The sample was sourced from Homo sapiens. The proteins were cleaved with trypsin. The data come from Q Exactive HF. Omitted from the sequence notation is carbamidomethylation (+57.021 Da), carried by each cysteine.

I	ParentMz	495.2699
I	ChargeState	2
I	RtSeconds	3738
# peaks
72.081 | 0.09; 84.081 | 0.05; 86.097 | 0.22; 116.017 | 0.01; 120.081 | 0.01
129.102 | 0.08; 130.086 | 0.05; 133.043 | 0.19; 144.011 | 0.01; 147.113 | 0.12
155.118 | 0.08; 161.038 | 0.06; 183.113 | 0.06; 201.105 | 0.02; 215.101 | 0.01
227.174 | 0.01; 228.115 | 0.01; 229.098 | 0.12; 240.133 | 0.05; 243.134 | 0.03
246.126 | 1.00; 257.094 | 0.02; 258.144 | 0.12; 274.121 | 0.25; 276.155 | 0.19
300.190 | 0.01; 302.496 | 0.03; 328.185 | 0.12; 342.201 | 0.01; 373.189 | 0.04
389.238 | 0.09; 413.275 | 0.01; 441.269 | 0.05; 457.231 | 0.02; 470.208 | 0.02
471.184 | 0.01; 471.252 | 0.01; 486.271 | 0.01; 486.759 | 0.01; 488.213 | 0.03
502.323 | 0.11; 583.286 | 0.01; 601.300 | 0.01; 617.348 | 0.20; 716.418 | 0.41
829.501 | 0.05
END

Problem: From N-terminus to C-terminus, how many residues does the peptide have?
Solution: Peptide length = 8 residues.

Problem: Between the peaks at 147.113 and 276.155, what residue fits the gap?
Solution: A gap of 129.042 fits glutamate (E), residue mass 129.043.

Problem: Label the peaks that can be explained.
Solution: 147.113 -> y1+ +K, 276.155 -> y2+ +E, 389.238 -> y3+ +I, 502.323 -> y4+ +L, 617.348 -> y5+ +N[+0.9840], 716.418 -> y6+ +V, 829.501 -> y7+ +L, 274.121 -> b2+ +CL, 373.189 -> b3+ +V, 488.213 -> b4+ +N[+0.9840], 601.300 -> b5+ +L, 129.102 -> y1-H2O+, 130.086 -> y1-NH3+, 258.144 -> y2-H2O+, 470.208 -> b4-H2O+, 583.286 -> b5-H2O+, 133.043 -> a1+, 246.126 -> a2+, 486.759 -> parent-NH3++, 215.101 -> internal-VN[+0.9840], 227.174 -> internal-LI, 243.134 -> internal-IE, 328.185 -> internal-LVN[+0.9840], 342.201 -> internal-N[+0.9840]LI, 441.269 -> internal-LVN[+0.9840]L, 72.081 -> V immonium, 84.081 -> K-NH3 immonium, 86.097 -> L/I immonium

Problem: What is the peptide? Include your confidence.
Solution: CLVN[+0.9840]LIEK - high, 99%

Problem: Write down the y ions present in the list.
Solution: y1, y2, y3, y4, y5, y6 and y7.

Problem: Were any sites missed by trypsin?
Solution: No.